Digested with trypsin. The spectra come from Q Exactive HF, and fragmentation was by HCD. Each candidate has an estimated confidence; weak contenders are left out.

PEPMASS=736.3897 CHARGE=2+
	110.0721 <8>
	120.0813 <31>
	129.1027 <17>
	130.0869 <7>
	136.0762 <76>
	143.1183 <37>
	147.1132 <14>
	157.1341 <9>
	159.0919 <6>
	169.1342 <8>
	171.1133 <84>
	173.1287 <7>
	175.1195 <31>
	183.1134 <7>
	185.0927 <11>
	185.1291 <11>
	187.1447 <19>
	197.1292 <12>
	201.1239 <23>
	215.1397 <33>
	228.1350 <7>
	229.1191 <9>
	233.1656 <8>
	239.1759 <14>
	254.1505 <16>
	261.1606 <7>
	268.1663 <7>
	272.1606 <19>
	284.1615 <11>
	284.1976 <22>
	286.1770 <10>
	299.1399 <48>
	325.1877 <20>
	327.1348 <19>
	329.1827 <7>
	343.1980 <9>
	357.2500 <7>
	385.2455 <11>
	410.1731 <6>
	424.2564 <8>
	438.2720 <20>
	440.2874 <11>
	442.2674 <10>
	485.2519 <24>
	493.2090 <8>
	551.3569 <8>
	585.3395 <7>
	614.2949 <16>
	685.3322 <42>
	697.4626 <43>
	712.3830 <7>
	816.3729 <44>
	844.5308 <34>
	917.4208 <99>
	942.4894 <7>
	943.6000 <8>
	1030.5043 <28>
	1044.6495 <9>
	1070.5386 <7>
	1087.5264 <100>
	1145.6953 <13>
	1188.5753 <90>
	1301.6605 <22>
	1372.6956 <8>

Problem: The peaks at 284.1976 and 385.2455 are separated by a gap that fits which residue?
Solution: Measured gap 101.0479 versus residue mass 101.0477: a match to threonine (T).

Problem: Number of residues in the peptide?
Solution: Its length is 13 residues.

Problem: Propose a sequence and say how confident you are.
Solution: VALTGLTM[+15.9949]AEFFR, very high

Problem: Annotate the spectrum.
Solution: 1087.5264 y9 | 917.4208 y7 | 1188.5753 y10 | 171.1133 b2 | 816.3729 y6 | 143.1183 a2 | 215.1397 internal LT | 120.0813 F immonium | 175.1195 y1 | 1030.5043 y8 | 284.1976 b3 | 1301.6605 y11 | 187.1447 internal LT-CO | 272.1606 internal LTG | 254.1505 internal LTG-H2O | 197.1292 internal LT-H2O | 185.1291 internal AL | 385.2455 b4 | 286.1770 internal ALT | 442.2674 b5 | 343.1980 internal ALTG | 157.1341 internal AL-CO | 1372.6956 y12 | 424.2564 b5-H2O | 357.2500 a4 | 268.1663 internal ALT-H2O

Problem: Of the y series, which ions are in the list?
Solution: y1, y6, y7, y8, y9, y10, y11 and y12.

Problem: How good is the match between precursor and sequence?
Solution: The calculated m/z comes out at 736.3843, for an error of +7.3 ppm.